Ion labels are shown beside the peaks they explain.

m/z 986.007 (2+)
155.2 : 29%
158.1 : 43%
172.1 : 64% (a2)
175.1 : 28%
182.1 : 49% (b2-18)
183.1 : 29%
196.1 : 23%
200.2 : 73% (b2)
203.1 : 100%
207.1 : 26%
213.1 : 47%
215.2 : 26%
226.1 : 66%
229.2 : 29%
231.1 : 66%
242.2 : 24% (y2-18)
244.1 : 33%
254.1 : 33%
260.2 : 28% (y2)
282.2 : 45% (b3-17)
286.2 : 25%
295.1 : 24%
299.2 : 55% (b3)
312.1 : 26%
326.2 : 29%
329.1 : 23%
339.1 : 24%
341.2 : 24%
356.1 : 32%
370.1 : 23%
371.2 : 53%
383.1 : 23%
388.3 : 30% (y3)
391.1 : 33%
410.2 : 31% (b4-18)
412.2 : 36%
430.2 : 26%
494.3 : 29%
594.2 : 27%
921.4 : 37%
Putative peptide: QAVETAKETLYSFDQLK [90%]
Share of listed intensity explained: 27%
Bonds covered: 4 of 16
Source protein: Cytosol aminopeptidase (pepA, P68768)
Organism: Escherichia coli
Observed mass: 1969.999 Da

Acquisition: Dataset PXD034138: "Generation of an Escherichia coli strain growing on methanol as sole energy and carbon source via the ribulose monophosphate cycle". The origin of the sample is Escherichia coli. Proteins were cut into peptides with trypsin. The instrument in this experiment was Orbitrap Fusion Lumos. Fragment m/z values are accurate only to about 0.5.